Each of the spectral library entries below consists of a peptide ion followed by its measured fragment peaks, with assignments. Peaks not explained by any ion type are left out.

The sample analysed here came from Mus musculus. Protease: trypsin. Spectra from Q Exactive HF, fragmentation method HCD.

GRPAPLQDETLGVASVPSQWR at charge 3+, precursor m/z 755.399
673.3395 [1000] "y5+"
859.4393 [383] "y7+"
930.4786 [347] "y8+"
1086.5645 [214] "y10+"
183.1004 [160] "b4-NH3++"
618.3204 [153] "b12++"
1235.6261 [141] "b12+"
175.1181 [123] "y1+"
772.4092 [119] "y6+"
339.2020 [94] "int PLQ"
1047.5179 [91] "b10-H2O+"
101.0712 [88] "Imm-Q"
667.8530 [83] "b13++"
720.4216 [77] "b7+"
382.2166 [74] "b4+"
1065.5326 [74] "b10+"
159.0918 [71] "Imm-W"
1029.5413 [68] "y9+"
964.4928 [68] "b9+"
533.2684 [62] "b10++"
1178.6232 [61] "b11+"
Reliability: near certain

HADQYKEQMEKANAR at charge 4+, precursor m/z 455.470
110.0716 [1000] "Imm-H"
431.2359 [823] "y4+"
136.0759 [476] "Imm-Y"
559.3287 [350] "y5+"
360.1992 [342] "y3+"
209.1039 [299] "b2+"
102.0557 [279] "Imm-E"
452.1852 [273] "b4+"
615.2531 [230] "b5+"
175.1190 [179] "y1+"
324.1314 [177] "b3+"
240.1345 [175] "int KE-H2O"
104.0533 [171] "Imm-M"
688.3761 [159] "y6+"
306.1203 [129] "b3-H2O+"
587.2536 [112] "a5+"
101.0715 [102] "Imm-Q"
181.1092 [96] "a2+"
598.2267 [93] "b5-NH3+"
246.1561 [87] "y2+"
261.0914 [84] "int ME"
819.4096 [78] "y7+"
258.1475 [66] "int KE"
Reliability: near certain

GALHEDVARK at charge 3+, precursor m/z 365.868
101.0713 [1000] "a2+"
110.0715 [771] "Imm-H"
129.1022 [693] "y1-H2O+"
717.3881 [621] "y6+"
374.2505 [570] "y3+"
251.1501 [458] "int LH"
129.0658 [426] "b2+"
427.7264 [366] "y7++"
143.1178 [196] "int VA-CO"
588.3462 [193] "y5+"
484.2694 [191] "y8++"
473.3197 [191] "y4+"
623.2766 [176] "b6+"
147.1129 [173] "y1+"
102.0553 [166] "Imm-E"
382.1346 [159] "int HED"
237.1638 [152] "y4++"
130.0861 [140] "y1-NH3+"
267.1098 [104] "int HE"
380.1940 [96] "int LHE"
303.2143 [91] "y2+"
112.0872 [89] "Imm-R-NH3"
171.1133 [87] "int VA"
223.1562 [85] "int LH-CO"
495.2206 [80] "int LHED"
249.0973 [62] "int HE-H2O"
Reliability: near certain

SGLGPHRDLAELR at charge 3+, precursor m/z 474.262
258.1436 [1000] "b3+"
175.1184 [791] "y1+"
582.3185 [684] "y10++"
288.2020 [659] "y2+"
110.0714 [357] "Imm-H"
553.8069 [259] "y9++"
667.3618 [206] "y12++"
145.0602 [188] "b2+"
638.8574 [183] "y11++"
240.1335 [173] "b3-H2O+"
102.0550 [172] "Imm-E"
117.0659 [145] "a2+"
Reliability: near certain

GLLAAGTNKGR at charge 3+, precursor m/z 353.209
143.1175 [1000] "a2+"
703.3839 [292] "y7+"
175.1187 [286] "y1+"
171.1122 [254] "b2+"
632.3456 [242] "y6+"
575.3206 [185] "y5+"
387.7130 [128] "y8++"
774.4152 [97] "y8+"
474.2775 [93] "y4+"
232.1403 [74] "y2+"
316.6763 [60] "y6++"
360.2343 [41] "y3+"
112.0872 [40] "Imm-R-NH3"
Reliability: near certain

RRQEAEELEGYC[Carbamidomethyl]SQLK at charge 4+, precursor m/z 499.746
136.0758 [1000] "Imm-Y"
450.2201 [536] "b7++"
129.1023 [475] "y1-H2O+"
635.3181 [463] "y5+"
599.7939 [381] "b10++"
475.2875 [283] "y4+"
506.7623 [281] "b8++"
102.0554 [275] "Imm-E"
147.1129 [175] "y1+"
855.4023 [174] "y7+"
571.2830 [171] "b9++"
133.0430 [168] "Imm-C(cam)"
260.1965 [104] "y2+"
130.0867 [102] "y1-NH3+"
376.1290 [95] "int C[Carbamidomethyl]SQ"
101.0714 [89] "Imm-Q"
385.6976 [87] "b6++"
Reliability: near certain